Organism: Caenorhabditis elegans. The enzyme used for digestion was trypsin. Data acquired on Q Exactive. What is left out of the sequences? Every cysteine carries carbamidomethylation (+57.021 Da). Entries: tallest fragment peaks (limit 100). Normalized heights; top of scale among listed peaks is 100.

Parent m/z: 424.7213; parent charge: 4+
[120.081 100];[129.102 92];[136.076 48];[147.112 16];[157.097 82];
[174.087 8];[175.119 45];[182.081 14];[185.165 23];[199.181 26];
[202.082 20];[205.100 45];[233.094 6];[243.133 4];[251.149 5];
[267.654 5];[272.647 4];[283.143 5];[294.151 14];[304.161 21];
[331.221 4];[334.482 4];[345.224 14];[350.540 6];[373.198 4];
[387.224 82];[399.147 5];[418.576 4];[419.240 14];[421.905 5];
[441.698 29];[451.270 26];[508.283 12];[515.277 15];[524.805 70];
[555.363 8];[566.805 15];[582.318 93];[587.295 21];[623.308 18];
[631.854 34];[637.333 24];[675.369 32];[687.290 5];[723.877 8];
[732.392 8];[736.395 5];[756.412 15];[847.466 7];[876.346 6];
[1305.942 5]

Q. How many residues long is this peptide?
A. It contains 14 residues.

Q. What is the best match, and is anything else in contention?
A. TMNSVDFKPTRPFR (prob. 0.99)

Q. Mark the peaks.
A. y1 at 175.119, y3 at 419.240, y6^2+ at 387.224, y7^2+ at 451.270, y8^2+ at 524.805, y9^2+ at 582.318, y10^2+ at 631.854, y11^2+ at 675.369, y12^2+ at 732.392, b2 at 233.094, y6-NH3 at 756.412, y12-NH3^2+ at 723.877, a2 at 205.100, int NS-CO at 174.087, int NS at 202.082, Imm-F at 120.081

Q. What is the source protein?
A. Anaphase-promoting complex subunit 4-like WD40 domain-containing protein (aipl-1, O17939), residues 149 to 162.

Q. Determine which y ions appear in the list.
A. y1, y3, y6, y7, y8, y9, y10, y11 and y12.

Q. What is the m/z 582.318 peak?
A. Assignment for m/z 582.318: y9^2+, i.e. the last 9 residues (DFKPTRPFR), charge 2+.